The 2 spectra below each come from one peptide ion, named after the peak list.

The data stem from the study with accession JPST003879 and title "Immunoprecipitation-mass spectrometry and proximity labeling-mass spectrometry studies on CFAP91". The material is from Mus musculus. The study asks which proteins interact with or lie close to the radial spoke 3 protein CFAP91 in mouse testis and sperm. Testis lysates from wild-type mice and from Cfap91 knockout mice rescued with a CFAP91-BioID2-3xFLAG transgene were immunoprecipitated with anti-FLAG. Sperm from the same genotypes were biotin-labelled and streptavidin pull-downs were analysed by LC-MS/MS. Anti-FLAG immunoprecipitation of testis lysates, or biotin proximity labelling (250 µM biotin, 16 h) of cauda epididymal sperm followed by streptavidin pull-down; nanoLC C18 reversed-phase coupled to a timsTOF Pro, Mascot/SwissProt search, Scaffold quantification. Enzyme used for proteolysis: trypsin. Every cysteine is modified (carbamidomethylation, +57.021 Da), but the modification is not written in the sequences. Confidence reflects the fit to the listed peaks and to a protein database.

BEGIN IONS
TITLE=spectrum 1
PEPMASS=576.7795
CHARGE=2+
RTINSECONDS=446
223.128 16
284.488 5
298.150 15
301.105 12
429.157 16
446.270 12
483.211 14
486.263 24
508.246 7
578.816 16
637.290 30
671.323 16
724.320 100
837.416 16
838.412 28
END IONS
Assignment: DTVISETMEK
Confidence: 90%
Calculated mass: 1151.5380 Da
Error: +5.6 ppm
Neutral mass: 1151.544 Da
Marked peaks: y4 at 508.246; y5 at 637.290; y6 at 724.320; y7 at 837.416

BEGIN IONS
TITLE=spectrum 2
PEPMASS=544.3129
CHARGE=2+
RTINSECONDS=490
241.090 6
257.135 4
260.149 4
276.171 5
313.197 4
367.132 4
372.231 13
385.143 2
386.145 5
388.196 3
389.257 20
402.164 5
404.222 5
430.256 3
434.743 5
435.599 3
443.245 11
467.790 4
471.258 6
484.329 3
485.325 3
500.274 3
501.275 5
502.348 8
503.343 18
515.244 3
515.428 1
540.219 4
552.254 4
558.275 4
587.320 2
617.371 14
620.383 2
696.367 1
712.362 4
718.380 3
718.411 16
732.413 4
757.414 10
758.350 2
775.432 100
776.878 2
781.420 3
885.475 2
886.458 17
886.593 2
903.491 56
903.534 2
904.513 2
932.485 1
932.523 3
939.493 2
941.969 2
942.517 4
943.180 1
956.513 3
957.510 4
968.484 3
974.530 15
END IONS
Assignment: LAQGTDLLTR
Confidence: 99%
Calculated mass: 1086.6033 Da
Error: +7.3 ppm
Neutral mass: 1086.611 Da
Marked peaks: y2 at 276.171; y3-NH3 at 372.231; y3 at 389.257; internal QGTD at 402.164; y8-H2O++ at 443.245; b5 at 471.258; y4-H2O at 484.329; y5 at 617.371; y6 at 718.411; y7-H2O at 757.414; y7 at 775.432; y8-H2O at 885.475; y8-NH3 at 886.458; y8 at 903.491; y9-H2O at 956.513; y9-NH3 at 957.510; y9 at 974.530